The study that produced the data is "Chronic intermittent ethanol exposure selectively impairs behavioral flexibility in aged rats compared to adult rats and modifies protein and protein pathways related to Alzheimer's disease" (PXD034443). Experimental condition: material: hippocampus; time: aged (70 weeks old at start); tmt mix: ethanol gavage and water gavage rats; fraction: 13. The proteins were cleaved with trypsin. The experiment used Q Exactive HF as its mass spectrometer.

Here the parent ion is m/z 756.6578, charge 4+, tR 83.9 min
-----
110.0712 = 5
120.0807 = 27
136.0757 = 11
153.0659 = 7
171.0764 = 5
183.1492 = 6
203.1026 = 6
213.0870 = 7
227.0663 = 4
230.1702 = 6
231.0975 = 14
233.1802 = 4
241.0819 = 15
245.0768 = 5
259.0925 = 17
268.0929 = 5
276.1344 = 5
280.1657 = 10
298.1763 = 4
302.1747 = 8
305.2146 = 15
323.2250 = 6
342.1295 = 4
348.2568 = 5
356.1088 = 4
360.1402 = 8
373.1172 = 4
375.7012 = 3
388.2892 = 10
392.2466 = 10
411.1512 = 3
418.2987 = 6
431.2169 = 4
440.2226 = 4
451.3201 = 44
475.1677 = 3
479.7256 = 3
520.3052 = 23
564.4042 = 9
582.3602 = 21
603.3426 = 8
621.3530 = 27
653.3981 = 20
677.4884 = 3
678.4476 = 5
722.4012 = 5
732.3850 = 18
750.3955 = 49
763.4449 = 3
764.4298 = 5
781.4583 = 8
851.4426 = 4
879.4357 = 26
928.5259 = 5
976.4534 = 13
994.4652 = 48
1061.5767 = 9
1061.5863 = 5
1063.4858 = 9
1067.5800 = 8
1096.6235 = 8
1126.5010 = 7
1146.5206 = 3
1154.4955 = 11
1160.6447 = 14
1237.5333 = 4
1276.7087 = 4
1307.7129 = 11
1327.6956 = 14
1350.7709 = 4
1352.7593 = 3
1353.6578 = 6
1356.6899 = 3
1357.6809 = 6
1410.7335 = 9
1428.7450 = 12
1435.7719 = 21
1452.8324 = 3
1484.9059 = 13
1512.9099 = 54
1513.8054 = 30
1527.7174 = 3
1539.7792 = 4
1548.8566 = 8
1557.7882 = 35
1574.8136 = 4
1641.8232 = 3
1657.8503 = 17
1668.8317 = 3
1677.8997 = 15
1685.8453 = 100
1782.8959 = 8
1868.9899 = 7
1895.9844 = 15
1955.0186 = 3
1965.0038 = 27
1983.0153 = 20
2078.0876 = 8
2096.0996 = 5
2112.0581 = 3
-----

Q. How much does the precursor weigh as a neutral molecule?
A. 3022.602 Da = 4 × (m/z − 1.00728).

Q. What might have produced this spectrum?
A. (tmtpro)-AVTGYRDPYTEQPISLFQAMK(tmtpro), probability 0.99

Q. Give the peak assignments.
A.
y1 451.3201
y2 582.3602
y3 653.3981
y4 781.4583
y5 928.5259
b7 1067.5800
b9 1327.6956
b10 1428.7450
b11 1557.7882
b12 1685.8453
b13 1782.8959
b14 1895.9844
b15 1983.0153
b16 2096.0996
y4-H2O 763.4449
y4-NH3 764.4298
b10-H2O 1410.7335
b11-H2O 1539.7792
b12-NH3 1668.8317
b15-H2O 1965.0038
b16-H2O 2078.0876
a1 348.2568
a12 1657.8503
a15 1955.0186
internal PIS-H2O 280.1657
internal PIS 298.1763
imm. F 120.0807
imm. Y 136.0757
cleaved tag 305.2146

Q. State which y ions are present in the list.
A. y1, y2, y3, y4 and y5.

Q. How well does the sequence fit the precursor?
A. Theoretical m/z 756.6594; mass error -2.1 ppm.

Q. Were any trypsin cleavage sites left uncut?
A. Missed cleavage count: 1; located after R6.